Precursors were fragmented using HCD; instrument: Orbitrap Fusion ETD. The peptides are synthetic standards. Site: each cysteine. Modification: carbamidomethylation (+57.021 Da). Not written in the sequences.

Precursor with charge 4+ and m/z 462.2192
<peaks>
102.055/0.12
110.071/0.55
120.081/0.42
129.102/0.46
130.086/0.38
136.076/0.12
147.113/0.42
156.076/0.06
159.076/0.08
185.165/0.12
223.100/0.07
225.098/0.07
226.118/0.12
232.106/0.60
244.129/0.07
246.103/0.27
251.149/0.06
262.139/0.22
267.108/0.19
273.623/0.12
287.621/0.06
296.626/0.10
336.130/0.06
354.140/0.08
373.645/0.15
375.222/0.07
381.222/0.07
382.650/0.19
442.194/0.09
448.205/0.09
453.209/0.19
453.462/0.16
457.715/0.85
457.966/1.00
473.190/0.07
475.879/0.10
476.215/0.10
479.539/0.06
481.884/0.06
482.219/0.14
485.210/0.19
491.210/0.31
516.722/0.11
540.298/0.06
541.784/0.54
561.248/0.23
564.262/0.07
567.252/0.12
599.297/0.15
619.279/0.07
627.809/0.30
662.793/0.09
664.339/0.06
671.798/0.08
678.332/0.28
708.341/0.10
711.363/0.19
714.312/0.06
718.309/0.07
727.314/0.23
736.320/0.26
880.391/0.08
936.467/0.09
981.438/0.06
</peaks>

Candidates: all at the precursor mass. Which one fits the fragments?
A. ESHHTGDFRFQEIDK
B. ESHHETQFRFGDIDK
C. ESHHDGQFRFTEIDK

Choice A, ESHHTGDFRFQEIDK. b and y ions with a match: 15 for A, 9 for B and 11 for C.

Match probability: 99%
Assigned peaks:
102.055 → a(1)
110.071 → H immonium
120.081 → F immonium
129.102 → y(1)-H2O
130.086 → y(1)-NH3
147.113 → y(1)
159.076 → int TG
225.098 → int SH
244.129 → y(2)-H2O
246.103 → b(4)++
262.139 → y(2)
287.621 → b(5)-H2O++
296.626 → b(5)++
336.130 → b(3)-H2O
354.140 → b(3)
373.645 → b(7)-H2O++
375.222 → y(3)
382.650 → b(7)++
448.205 → b(11)+++
457.715 → prec-H2O++++
457.966 → prec-NH3++++
473.190 → b(4)-H2O
541.784 → y(8)++
567.252 → b(14)+++
599.297 → y(9)++
627.809 → y(10)++
662.793 → b(11)-H2O++
671.798 → b(11)++
678.332 → y(11)++
727.314 → b(12)-H2O++
736.320 → b(12)++